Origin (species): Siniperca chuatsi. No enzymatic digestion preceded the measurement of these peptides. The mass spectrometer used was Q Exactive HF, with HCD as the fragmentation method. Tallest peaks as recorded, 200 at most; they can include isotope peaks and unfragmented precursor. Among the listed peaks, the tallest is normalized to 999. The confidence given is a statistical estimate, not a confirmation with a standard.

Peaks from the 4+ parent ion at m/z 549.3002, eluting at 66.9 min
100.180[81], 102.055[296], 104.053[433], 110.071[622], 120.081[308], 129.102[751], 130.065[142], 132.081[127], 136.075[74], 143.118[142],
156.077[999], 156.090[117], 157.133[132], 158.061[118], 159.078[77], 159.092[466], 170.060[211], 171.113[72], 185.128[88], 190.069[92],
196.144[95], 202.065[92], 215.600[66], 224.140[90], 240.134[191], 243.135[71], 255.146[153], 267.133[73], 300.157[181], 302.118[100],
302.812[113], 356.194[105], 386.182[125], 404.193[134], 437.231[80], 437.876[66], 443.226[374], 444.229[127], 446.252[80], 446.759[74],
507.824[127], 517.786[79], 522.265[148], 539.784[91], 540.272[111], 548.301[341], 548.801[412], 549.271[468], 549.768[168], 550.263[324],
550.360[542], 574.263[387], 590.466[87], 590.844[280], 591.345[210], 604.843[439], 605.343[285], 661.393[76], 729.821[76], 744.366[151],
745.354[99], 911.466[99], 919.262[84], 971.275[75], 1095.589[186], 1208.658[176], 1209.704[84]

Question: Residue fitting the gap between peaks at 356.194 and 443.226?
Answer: The observed gap, 87.032, agrees with the residue mass of serine (S), 87.032.

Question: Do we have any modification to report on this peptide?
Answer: No, none.

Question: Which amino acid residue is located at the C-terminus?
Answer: Histidine, symbol H.

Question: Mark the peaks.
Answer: y1 +H = 156.077, y2 +V = 255.146, y3 +T = 356.194, y4 +S = 443.226, y5 +M = 574.263, y7 +GL = 744.366, b2 +LA = 185.128, b8^2 = 446.252, b10 +FG = 1095.589, b11 +I = 1208.658, b11^2 = 604.843, b12^2 +I = 661.393, b10-NH3^2 = 539.784, b17-NH3^2 = 911.466, a2 = 157.133, int. GI-CO = 143.118, int. GI = 171.113, int. IE = 243.135, int. IEG = 300.157, immonium E = 102.055, immonium M = 104.053, immonium H = 110.071, immonium F = 120.081, y4 iso1 = 444.229, b11^2 iso1 = 605.343

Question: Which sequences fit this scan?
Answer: LAKVIHDNFGIIEGLMSTVH
Posterior probability: 0.99

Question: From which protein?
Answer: Glyceraldehyde-3-phosphate dehydrogenase (D7RF66), residues 158 to 177.

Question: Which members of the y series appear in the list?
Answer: y1, y2, y3, y4, y5 and y7.